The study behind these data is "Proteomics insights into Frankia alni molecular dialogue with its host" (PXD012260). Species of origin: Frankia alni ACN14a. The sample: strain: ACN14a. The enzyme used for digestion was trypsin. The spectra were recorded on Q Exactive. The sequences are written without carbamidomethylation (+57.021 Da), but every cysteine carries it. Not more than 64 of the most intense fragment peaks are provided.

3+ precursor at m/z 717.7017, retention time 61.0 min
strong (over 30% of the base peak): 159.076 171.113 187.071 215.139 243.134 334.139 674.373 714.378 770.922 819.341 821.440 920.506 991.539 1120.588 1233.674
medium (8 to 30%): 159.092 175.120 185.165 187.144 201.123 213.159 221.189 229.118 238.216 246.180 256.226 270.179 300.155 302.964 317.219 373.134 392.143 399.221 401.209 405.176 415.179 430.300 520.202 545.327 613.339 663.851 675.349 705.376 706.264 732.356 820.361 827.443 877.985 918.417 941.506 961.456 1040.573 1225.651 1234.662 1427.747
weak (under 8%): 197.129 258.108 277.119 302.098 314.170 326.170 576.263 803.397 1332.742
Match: DAFADADLVIEAVFEDLAVK - 0.99
Molecular formula: C98H151N21O33
Precursor error: +2.3 ppm
Intensity explained: 58%
Bonds covered: 16 of 19
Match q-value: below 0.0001
Protein match: Fatty acid oxidation complex alpha-subunit (FRAAL2096, Q0RNZ0)
Protein's organism: Frankia alni
Measured neutral mass: 2150.083 Da
Residues the ladder does not order: D1-A2, A6-D7, V19-K20
Matched peaks: a2 159.076; LV-CO internal 185.165; b2 187.071; DL-CO internal 201.123; LV internal 213.159; IE-CO internal 215.139; DL internal 229.118; IE internal 243.134; y2 246.180; ADA internal 258.108; FE internal 277.119; ADL internal 300.155; DAD internal 302.098; IEA internal 314.170; y3 317.219; b3 334.139; ADAD internal 373.134; FED internal 392.143; b4 405.176; DADL internal 415.179; y4 430.300; b5 520.202; y5 545.327; y6 674.373; b7 706.264; b8 819.341; y7 821.440; b9 918.417; y8 920.506; y9 991.539; y10 1120.588; y11 1233.674; y12 1332.742
Apparently also in the isolation window: VAVETLITTGQVHVAGEVTTK [z=3] - b2 171.113; b3 270.179; b4 399.221; y7 705.376; y9 941.506; y10 1040.573; y12 1225.651; y14 1427.747